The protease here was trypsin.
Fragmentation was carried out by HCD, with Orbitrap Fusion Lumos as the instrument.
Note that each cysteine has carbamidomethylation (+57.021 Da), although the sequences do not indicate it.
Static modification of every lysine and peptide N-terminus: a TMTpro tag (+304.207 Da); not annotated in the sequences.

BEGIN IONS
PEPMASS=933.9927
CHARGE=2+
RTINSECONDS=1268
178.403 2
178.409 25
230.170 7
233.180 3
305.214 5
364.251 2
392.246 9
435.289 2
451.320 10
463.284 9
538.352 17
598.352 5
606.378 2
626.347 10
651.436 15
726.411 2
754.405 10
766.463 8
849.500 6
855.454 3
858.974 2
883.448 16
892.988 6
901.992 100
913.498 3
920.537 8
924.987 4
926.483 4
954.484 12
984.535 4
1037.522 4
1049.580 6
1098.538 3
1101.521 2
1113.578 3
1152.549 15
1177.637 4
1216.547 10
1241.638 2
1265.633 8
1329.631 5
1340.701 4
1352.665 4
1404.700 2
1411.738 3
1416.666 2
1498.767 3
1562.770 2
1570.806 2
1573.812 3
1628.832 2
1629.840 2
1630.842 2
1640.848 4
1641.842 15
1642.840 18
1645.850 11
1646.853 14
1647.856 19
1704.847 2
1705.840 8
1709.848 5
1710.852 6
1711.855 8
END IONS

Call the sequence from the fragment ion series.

Neutral precursor mass: 1865.971 Da, from m/z 933.9927 at charge 2+.

y ladder, read from the C-terminal end, beginning with water plus a proton (19.018):
y1 451.320: +432.302 = K(+304.21)
y2 538.352: +87.032 = S
y3 651.436: +113.084 = L/I
y4 766.463: +115.027 = D
y5 913.498: +147.035 = M(+15.99)
y6 984.535: +71.037 = A
y7 1113.578: +129.043 = E
y8 1241.638: +128.060 = Q
y9 1404.700: +163.062 = Y
MH+ - last y ion: 462.28 = a gap consistent with A + S, or G + T, after taking off the terminal +304.21

From a start of one proton (1.007), the b ions read from the N-terminal end:
b1 392.246: +391.239 = S with the terminal +304.21
b2 463.284: +71.038 = A
b3 626.347: +163.063 = Y
b4 754.405: +128.058 = Q
b5 883.448: +129.043 = E
b6 954.484: +71.036 = A
b7 1101.521: +147.037 = M(+15.99)
b8 1216.547: +115.026 = D
b9 1329.631: +113.084 = L/I
b10 1416.666: +87.035 = S
Remainder from the last b ion to MH+ minus water: 432.30 = K(+304.21)

Result: SAYQEAM[+15.9949]DISK, 1865.969 Da (calculated). These steps cannot tell L from I.

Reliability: 99%
Ions assigned: 451.320 y1 | 538.352 y2 | 651.436 y3 | 766.463 y4 | 913.498 y5 | 984.535 y6 | 1113.578 y7 | 1241.638 y8 | 1404.700 y9 | 392.246 b1 | 463.284 b2 | 626.347 b3 | 754.405 b4 | 883.448 b5 | 954.484 b6 | 1101.521 b7 | 1216.547 b8 | 1329.631 b9 | 1416.666 b10 | 849.500 y5-CH4SO | 920.537 y6-CH4SO | 1049.580 y7-CH4SO | 1177.637 y8-CH4SO | 1340.701 y9-CH4SO | 1411.738 y10-CH4SO | 1037.522 b7-CH4SO | 1152.549 b8-CH4SO | 1265.633 b9-CH4SO | 1352.665 b10-CH4SO | 364.251 a1 | 435.289 a2 | 598.352 a3 | 726.411 a4 | 855.454 a5 | 901.992 p-CH4SO^2 | 924.987 p-H2O^2 | 305.214 whole tag